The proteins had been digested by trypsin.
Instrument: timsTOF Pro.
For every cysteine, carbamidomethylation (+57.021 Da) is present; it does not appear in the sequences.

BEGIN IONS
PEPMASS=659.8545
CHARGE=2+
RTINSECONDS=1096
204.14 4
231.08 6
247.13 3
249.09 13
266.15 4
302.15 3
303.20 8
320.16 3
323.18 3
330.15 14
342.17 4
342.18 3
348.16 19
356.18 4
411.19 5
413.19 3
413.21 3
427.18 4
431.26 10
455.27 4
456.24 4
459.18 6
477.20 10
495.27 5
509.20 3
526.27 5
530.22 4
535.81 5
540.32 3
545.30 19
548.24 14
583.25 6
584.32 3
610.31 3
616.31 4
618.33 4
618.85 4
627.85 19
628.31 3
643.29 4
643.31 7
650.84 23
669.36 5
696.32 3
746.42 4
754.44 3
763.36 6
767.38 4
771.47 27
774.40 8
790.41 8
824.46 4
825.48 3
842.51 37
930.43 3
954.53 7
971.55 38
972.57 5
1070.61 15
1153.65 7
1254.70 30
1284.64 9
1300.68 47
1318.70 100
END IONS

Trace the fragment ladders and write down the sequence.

The precursor is at m/z 659.8545, its charge is 2+, and its neutral mass is 1317.694 Da.

y ions in order from the C-terminus, measured from water plus a proton (19.018):
y2 204.14: +185.12 = a gap (could be G + K, in either order)
y3 303.20: +99.06 = V
y4 431.26: +128.06 = Q
y5 545.30: +114.04 = N
y7 771.47: +226.17 = a gap consistent with L/I + L/I
y8 842.51: +71.04 = A
y9 971.55: +129.04 = E
y10 1070.61: +99.06 = V
Between the last y ion and the whole peptide (MH+): 248.09 = a gap (could be M(+15.99) + T, in either order)

Take a proton (1.007) as the start and read the b series from the N-terminus:
b2 249.09: +248.08 = a gap (could be M(+15.99) + T, in either order)
b3 348.16: +99.07 = V
b4 477.20: +129.04 = E
b5 548.24: +71.04 = A
b7 774.40: +226.16 = a gap consistent with L/I + L/I

Partial sequence: (248.08 Da)VEA(226.16 Da)NQV(185.12 Da).

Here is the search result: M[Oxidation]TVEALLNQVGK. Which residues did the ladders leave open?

248.08 = M[Oxidation]T (calculated 248.083)
226.16 = LL (calculated 226.168)
185.12 = GK (calculated 185.116)
Total: 1317.696 Da calculated, 1317.694 Da from the precursor.

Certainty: near certain, 99%
Matched peaks:
1318.70 parent
971.55 y_9
842.51 y_8
771.47 y_7
650.84 parent-H2O++
545.30 y_5
348.16 b_3
627.85 parent-CH4SO++
1070.61 y_10
330.15 b_3-H2O
548.24 b_5
249.09 b_2
431.26 y_4
477.20 b_4
774.40 b_7
303.20 y_3
643.31 b_6-H2O
954.53 y_9-NH3
1153.65 y_11-H2O
459.18 b_4-H2O
231.08 b_2-H2O
535.81 y_10++
204.14 y_2
530.22 b_5-H2O
825.48 y_8-NH3
320.16 a_3
754.44 y_7-NH3